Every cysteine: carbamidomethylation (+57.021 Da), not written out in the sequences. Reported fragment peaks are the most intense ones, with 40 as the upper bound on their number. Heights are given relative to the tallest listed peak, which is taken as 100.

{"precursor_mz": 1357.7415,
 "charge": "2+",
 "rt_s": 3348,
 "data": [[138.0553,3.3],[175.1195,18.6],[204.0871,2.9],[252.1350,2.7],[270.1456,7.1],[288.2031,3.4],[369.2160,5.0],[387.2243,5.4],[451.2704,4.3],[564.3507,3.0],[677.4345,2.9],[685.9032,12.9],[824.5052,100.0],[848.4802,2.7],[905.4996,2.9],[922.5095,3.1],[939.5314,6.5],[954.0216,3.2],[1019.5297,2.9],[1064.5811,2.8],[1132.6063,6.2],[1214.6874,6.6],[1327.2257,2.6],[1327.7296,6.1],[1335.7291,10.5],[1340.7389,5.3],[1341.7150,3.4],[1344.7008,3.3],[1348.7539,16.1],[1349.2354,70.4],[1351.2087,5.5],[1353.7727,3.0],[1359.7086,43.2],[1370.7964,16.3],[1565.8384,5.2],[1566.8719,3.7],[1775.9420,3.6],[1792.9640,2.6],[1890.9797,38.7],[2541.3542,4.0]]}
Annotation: 175.1195 is y(1); 288.2031 is y(2); 451.2704 is y(3); 564.3507 is y(4); 677.4345 is y(5); 824.5052 is y(6); 939.5314 is y(7); 1214.6874 is y(9); 1370.7964 is y(10); 848.4802 is y(13)(2+); 905.4996 is y(14)(2+); 1064.5811 is y(17)(2+); 387.2243 is b(4); 1019.5297 is b(10); 1132.6063 is b(11); 1344.7008 is b(13); 1775.9420 is b(16); 1890.9797 is b(17); 922.5095 is y(7)-NH3; 1353.7727 is y(10)-NH3; 1565.8384 is y(12)-NH3; 1792.9640 is y(14)-NH3; 954.0216 is y(15)-NH3(2+); 270.1456 is b(3)-H2O; 369.2160 is b(4)-H2O; 1348.7539 is precursor-H2O(2+); 1349.2354 is precursor-NH3(2+)
Call: VTSVVTGFNNLPDRFKDFLLYLR
Match confidence: 99%
Could also be: none
Elemental formula: C127H196N32O34 | Precursor mass error: +3.4 ppm | Bond coverage: 14 of 22 | Stretches of unproven order: V1-V4, V5-T6, G7-N9, P12-D13, F15-K16

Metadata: Organism of origin: Homo sapiens. The enzyme used for digestion was trypsin. Precursor fragmentation: HCD.